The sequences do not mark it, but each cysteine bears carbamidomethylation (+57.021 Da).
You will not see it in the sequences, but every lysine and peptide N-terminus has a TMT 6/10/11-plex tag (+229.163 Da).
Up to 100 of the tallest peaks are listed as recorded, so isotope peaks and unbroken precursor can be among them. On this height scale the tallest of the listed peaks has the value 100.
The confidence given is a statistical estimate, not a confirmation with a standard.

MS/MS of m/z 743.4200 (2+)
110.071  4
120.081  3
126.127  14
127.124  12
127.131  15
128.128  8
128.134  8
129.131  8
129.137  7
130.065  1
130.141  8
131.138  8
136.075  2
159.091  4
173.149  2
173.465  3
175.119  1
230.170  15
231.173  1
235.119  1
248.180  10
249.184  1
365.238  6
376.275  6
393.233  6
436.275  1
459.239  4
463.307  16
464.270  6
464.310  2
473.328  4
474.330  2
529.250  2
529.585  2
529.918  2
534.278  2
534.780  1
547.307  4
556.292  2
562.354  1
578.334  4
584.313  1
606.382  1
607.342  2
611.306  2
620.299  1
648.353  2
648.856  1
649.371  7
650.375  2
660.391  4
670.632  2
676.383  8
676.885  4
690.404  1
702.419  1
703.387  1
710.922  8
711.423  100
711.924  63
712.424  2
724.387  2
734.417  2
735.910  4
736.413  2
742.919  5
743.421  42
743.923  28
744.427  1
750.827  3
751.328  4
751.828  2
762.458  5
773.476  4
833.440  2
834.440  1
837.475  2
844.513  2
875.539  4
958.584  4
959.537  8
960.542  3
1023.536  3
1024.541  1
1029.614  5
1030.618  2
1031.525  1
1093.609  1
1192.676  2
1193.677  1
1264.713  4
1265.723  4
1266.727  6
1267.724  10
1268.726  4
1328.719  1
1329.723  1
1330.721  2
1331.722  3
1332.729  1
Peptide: YAM[Oxidation]LLADSK, probability 99%
Molecular formula: C61[13C]8H114N12[15N]2O19S
Error: -4.0 ppm
Share of listed intensity explained: 75%
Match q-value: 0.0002
Residues the ladder does not order: none
Peak annotations: precursor-CH4SO(2+) (711.423); precursor-CH4SO(2+)+i (711.924); precursor(2+) (743.421); precursor(2+)+i (743.923); y2 (463.307); cleaved tag (230.170); reporter ion (127.131); reporter ion (126.127); reporter ion (127.124); reporter ion (128.128); b7-CH4SO (959.537); reporter ion (128.134); reporter ion (131.138); reporter ion (129.131); reporter ion (130.141); reporter ion (129.137); y4 (649.371); a1 (365.238); b1 (393.233); b2 (464.270); y1 (376.275); y5 (762.458); y8-CH4SO (1029.614); b4-CH4SO (660.391); y3 (578.334); b5-CH4SO (773.476); y8(2+) (547.307); y6 (875.539); b7-CH4SO+i (960.542); b7 (1023.536); b3 (611.306); precursor-CH4SO(2+)+2i (712.424); b4 (724.387); b6-CH4SO (844.513); Y immonium (136.075); y8-CH4SO+i (1030.618); y2+i (464.310); y4+i (650.375); precursor-H2O(2+) (734.417); b5 (837.475); precursor(2+)+2i (744.427); a2 (436.275); cleaved tag+i (231.173); b7+i (1024.541); y8 (1093.609)

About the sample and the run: Sample organism: Thermochaetoides thermophila. The sample: strain: CGMCC 3.17990; material: mycelium; medium: CCM medium; time: 3 days growth; temperature: 30, 50 and 55 °C mixed in one TMT set; fraction: 10. The digestion used trypsin. Note that the data were acquired on Q Exactive Plus with HCD fragmentation.